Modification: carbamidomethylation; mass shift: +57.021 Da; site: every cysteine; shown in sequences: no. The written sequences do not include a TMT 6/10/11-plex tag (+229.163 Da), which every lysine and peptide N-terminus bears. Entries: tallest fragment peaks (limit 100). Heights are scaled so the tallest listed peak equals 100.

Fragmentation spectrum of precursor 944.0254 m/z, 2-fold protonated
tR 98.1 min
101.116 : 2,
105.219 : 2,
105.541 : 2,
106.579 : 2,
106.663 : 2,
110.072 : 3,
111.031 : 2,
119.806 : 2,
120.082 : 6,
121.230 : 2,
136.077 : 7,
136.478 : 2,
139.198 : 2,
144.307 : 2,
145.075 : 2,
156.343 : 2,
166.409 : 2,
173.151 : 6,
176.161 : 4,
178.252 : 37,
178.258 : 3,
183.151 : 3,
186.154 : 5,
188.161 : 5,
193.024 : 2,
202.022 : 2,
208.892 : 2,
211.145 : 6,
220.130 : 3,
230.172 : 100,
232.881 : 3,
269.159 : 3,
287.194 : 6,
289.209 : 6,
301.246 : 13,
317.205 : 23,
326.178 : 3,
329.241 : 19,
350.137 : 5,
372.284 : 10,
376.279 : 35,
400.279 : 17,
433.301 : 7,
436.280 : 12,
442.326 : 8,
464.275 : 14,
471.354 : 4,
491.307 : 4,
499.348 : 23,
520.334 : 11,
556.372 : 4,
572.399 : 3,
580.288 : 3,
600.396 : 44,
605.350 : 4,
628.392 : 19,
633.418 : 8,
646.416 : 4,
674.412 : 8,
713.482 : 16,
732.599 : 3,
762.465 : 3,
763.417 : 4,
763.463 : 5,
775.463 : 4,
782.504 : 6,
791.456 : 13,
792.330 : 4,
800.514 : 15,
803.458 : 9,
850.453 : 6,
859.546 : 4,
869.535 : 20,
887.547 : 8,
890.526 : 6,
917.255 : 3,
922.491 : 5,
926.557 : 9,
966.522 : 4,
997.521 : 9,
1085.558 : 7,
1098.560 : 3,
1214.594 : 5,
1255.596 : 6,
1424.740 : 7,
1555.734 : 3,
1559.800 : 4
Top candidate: VLGEYVFSGTNDK
Reliability: secure, 99%
Modified residues: only the fixed ones; Chemical formula: C80[13C]8H137N17[15N]2O26; Calculated monoisotopic mass: 1886.0191 Da; Precursor mass error: +9.1 ppm; Bonds covered: 11 of 12; From protein: GmrSD restriction endonucleases N-terminal domain-containing protein (Dhaf_0643, B8FVS2)
Annotation: 230.172 tag ion | 600.396 a4 | 376.279 y1 | 499.348 b3 | 628.392 b4 | 329.241 b1 | 791.456 b5 | 301.246 a1 | 997.521 y7 | 442.326 b2 | 136.077 immonium Y | 850.453 y6 | 890.526 b6 | 120.082 immonium F | 350.137 int GEY | 763.463 a5 | 491.307 y2 | 471.354 a3 | 763.417 y5 | 605.350 y3

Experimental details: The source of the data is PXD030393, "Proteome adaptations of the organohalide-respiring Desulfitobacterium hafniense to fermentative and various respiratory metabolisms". Sampled organism(s): Desulfitobacterium hafniense DCB-2. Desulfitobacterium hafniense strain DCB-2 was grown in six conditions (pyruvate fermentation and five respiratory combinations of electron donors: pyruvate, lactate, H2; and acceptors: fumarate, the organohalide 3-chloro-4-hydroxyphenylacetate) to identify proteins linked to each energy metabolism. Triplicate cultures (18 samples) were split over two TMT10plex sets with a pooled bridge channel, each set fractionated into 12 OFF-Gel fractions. Sample conditions: strain: DCB-2; material: cells; extract: OFF-Gel peptide fraction; fraction: 02. The digest was prepared with trypsin. These are HCD spectra acquired on Orbitrap Fusion Lumos.